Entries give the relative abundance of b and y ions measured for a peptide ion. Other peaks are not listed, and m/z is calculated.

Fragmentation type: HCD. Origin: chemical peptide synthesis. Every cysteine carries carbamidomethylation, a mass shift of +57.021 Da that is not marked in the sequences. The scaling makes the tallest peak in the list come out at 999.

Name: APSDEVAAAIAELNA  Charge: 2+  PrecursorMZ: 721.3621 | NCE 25
204.098 = 749 = y2
317.182 = 350 = y3
446.225 = 110 = y4
517.262 = 220 = y5
599.267 = 300 = b6
630.346 = 130 = y6
670.304 = 230 = b7
701.383 = 80 = y7
741.341 = 450 = b8
812.378 = 659 = b9
925.463 = 999 = b10
996.500 = 370 = b11
1125.542 = 979 = b12
1238.626 = 320 = b13

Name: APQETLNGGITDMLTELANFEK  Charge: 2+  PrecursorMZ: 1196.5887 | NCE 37
147.113 = 527 = y1
169.097 = 763 = b2
276.155 = 555 = y2
297.156 = 347 = b3
423.224 = 805 = y3
426.198 = 680 = b4
527.246 = 222 = b5
537.267 = 874 = y4
608.304 = 999 = y5
640.330 = 139 = b6
721.388 = 597 = y6
754.373 = 139 = b7
850.430 = 250 = y7
933.469 = 55 = y17^2+
951.478 = 347 = y8
981.500 = 97 = b10
1064.562 = 139 = y9
1195.603 = 97 = y10
1197.575 = 125 = b12
1310.630 = 69 = y11
1411.677 = 69 = y12

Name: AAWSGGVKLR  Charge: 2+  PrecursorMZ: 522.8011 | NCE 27
143.081 = 90 = b2
175.119 = 70 = y1
288.203 = 40 = y2
315.208 = 40 = y6^2+
329.161 = 120 = b3
358.724 = 140 = y7^2+
416.193 = 60 = b4
416.298 = 50 = y3
451.764 = 999 = y8^2+
487.283 = 240 = y9^2+
515.366 = 20 = y4
572.388 = 100 = y5
629.304 = 20 = b7
629.409 = 420 = y6
716.441 = 679 = y7
870.483 = 20 = b9
902.521 = 200 = y8

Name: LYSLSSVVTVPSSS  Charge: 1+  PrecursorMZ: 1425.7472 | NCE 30
277.155 = 317 = b2
364.187 = 602 = b3
377.167 = 999 = y4
476.235 = 206 = y5
477.271 = 254 = b4
564.303 = 460 = b5
651.335 = 396 = b6
750.403 = 619 = b7
849.472 = 254 = b8
950.519 = 143 = b9
1049.588 = 79 = b10

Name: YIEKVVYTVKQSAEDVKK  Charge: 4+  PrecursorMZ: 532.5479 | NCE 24
147.113 = 189 = y1
187.642 = 108 = y3^2+
275.208 = 27 = y2
277.155 = 243 = b2
366.718 = 81 = b6^2+
374.276 = 54 = y3
411.566 = 54 = y11^3+
448.250 = 54 = b7^2+
465.921 = 162 = y12^3+
480.270 = 54 = b12^3+
489.303 = 108 = y4
498.774 = 27 = b8^2+
498.944 = 27 = y13^3+
503.949 = 27 = b13^3+
516.788 = 135 = y9^2+
531.966 = 999 = y14^3+
546.963 = 27 = b14^3+
566.322 = 162 = y10^2+
574.665 = 108 = y15^3+
612.355 = 135 = b10^2+
616.846 = 486 = y11^2+
617.679 = 945 = y16^3+
618.346 = 513 = y5
633.361 = 108 = b5
655.374 = 378 = y17^3+
689.383 = 135 = y6
698.378 = 378 = y12^2+
719.901 = 27 = b12^2+
732.429 = 135 = b6
747.912 = 81 = y13^2+
755.419 = 54 = b13^2+
797.446 = 54 = y14^2+
877.454 = 81 = b15^2+
895.492 = 27 = b7

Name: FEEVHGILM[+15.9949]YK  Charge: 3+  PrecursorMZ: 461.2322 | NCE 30
147.113 = 260 = y1
277.118 = 180 = b2
310.176 = 230 = y2
321.648 = 60 = b5^2+
350.158 = 20 = b6^2+
406.161 = 70 = b3
439.234 = 999 = y7^2+
457.212 = 140 = y3
488.768 = 220 = y8^2+
553.289 = 180 = y9^2+
570.296 = 230 = y4
617.810 = 490 = y10^2+
683.380 = 70 = y5
699.310 = 20 = b6
740.401 = 579 = y6
877.460 = 230 = y7

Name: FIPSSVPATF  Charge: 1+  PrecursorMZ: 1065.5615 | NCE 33
166.086 = 40 = y1
261.160 = 90 = b2
267.134 = 420 = y2
338.171 = 50 = y3
358.213 = 20 = b3
435.224 = 999 = y4
445.245 = 20 = b4
532.277 = 40 = b5
534.292 = 70 = y5
631.345 = 60 = b6
805.409 = 120 = y8

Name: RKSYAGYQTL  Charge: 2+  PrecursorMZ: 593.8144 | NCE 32
132.102 = 240 = y1
233.150 = 779 = y2
285.203 = 50 = b2
361.208 = 70 = y3
372.235 = 40 = b3
413.714 = 220 = b7^2+
477.743 = 440 = b8^2+
528.267 = 240 = b9^2+
535.299 = 130 = b4
606.336 = 310 = b5
663.357 = 400 = b6
826.421 = 939 = b7
954.479 = 999 = b8
1055.527 = 60 = b9